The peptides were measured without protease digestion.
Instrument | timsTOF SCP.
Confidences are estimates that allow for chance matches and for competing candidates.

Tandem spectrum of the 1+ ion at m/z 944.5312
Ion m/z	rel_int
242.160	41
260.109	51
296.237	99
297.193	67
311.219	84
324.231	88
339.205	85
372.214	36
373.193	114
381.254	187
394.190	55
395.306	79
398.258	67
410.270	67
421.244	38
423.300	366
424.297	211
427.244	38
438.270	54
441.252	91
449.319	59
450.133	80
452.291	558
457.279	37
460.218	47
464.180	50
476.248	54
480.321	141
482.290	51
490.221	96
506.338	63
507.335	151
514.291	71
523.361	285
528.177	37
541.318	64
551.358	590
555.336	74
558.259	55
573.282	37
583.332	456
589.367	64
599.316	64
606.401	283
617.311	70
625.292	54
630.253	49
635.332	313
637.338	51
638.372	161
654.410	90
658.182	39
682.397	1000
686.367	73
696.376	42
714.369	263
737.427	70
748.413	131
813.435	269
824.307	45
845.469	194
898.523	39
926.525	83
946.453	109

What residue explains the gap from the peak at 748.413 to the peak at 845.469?
Between the peaks lies a gap of 97.056, matching proline (P), for which the residue mass is 97.053.

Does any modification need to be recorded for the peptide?
No.

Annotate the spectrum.
394.190 is y3; 635.332 is y6; 748.413 is y7; 845.469 is y8; 423.300 is b4; 480.321 is b5; 551.358 is b6; 682.397 is b7; 813.435 is b8; 395.306 is a4; 523.361 is a6; 654.410 is a7; 926.525 is precursor-H2O; 260.109 is int. GAM; 324.231 is int. PLL; 373.193 is int. LGAM; 381.254 is int. PLLG; 452.291 is int. PLLGA; 583.332 is int. PLLGAM; 424.297 is b4 13C

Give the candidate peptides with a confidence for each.
  VPLLGAMML | 0.99

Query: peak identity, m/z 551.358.
The identity of the m/z 551.358 peak is b6: the first 6 residues (VPLLGA), charge 1+.